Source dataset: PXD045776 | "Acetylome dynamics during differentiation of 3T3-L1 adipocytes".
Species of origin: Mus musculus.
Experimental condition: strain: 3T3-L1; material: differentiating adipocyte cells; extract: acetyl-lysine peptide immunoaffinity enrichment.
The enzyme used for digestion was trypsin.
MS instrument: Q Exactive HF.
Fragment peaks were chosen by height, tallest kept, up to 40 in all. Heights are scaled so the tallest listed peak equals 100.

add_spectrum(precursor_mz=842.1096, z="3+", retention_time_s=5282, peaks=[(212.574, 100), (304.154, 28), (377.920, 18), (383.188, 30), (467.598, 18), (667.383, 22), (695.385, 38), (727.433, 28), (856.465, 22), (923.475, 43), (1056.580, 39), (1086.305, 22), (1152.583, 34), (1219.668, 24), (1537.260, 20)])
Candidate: LGRPDGVPMPDK(+42.01)YSLEPVAAELK - probable
Monoisotopic mass: 2523.3043 Da | Precursor mass error: +1.1 ppm | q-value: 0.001 | From protein: Phosphoglycerate kinase 1 (Pgk1, P09411) | Species: Mus musculus | Termini: one end was not made by the enzyme
Peaks accounted for: 727.43 = y7 | 856.47 = y8 | 1056.58 = y10 | 1219.67 = y11 | 695.39 = b7 | 923.48 = b9 | 667.38 = a7 | 383.19 = int(PDK(+42.01))